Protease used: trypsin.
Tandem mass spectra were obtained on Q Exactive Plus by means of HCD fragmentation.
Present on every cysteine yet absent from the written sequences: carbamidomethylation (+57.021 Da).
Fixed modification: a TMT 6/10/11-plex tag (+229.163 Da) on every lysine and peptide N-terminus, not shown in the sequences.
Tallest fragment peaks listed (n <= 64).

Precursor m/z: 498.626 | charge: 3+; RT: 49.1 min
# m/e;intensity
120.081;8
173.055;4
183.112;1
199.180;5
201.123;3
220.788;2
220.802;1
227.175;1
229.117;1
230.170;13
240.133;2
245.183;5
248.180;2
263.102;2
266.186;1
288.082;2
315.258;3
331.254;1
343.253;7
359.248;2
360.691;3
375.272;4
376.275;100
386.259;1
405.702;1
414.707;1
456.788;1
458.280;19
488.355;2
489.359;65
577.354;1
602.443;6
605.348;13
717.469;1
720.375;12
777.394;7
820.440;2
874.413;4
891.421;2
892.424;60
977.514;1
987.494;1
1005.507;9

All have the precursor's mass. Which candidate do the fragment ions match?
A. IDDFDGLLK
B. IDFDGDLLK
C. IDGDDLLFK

B fits best.

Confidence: near certain, 99%
Assignments:
120.081  Imm-F
173.055  DG internal
199.180  LL-CO internal
201.123  DL-CO internal
227.175  LL internal
229.117  DL internal
230.170  intact tag
245.183  y2++
263.102  DF internal
288.082  DGD internal
315.258  a1
343.253  b1
359.248  y1-NH3
376.275  y1
458.280  b2
489.359  y2
577.354  a3
602.443  y3
605.348  b3
717.469  y4
720.375  b4
777.394  b5
874.413  b6-H2O
892.424  b6
977.514  a7
987.494  b7-H2O
1005.507  b7